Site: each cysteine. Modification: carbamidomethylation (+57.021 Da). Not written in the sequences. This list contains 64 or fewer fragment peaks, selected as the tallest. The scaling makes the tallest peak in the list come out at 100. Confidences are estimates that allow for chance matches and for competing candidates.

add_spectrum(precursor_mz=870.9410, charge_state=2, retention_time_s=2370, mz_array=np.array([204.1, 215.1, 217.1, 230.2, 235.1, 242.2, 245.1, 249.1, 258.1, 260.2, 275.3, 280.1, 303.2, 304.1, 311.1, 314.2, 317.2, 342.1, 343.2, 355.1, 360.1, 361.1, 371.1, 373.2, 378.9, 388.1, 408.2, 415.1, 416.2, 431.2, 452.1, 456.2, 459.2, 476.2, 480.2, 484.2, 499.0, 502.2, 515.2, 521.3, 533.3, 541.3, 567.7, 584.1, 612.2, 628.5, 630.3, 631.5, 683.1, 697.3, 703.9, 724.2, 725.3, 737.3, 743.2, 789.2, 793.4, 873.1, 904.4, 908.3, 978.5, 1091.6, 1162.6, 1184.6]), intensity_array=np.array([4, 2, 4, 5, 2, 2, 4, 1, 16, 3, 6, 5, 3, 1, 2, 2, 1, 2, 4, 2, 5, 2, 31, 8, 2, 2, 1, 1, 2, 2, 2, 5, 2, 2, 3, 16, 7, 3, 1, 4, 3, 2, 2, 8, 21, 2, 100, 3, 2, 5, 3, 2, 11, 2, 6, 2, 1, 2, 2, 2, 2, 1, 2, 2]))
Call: MIDVQHIDHSFTIGK
Posterior probability: 90%
PTMs: none; Chemical formula: C77H121N21O23S; Calculated monoisotopic mass: 1739.8665 Da; Precursor mass error: +0.5 ppm; Intensity explained: 6%; Bonds covered: 4 of 14; From protein: ABC transporter ATP-binding protein YtrE (ytrE, O34392); Residues: 1-15; Precursor neutral mass: 1739.867 Da
What each peak is: 360.1 = b3, 217.1 = a2, 204.1 = y2, 245.1 = b2, 431.2 = a4, 904.4 = y8, 361.1 = b3 M+1

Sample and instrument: The specimen is from Bacillus subtilis subsp. subtilis NCIB 3610 = ATCC 6051 = DSM 10. The protease used was trypsin. Fragmentation used: HCD. Fragment tolerance: 0.5 m/z.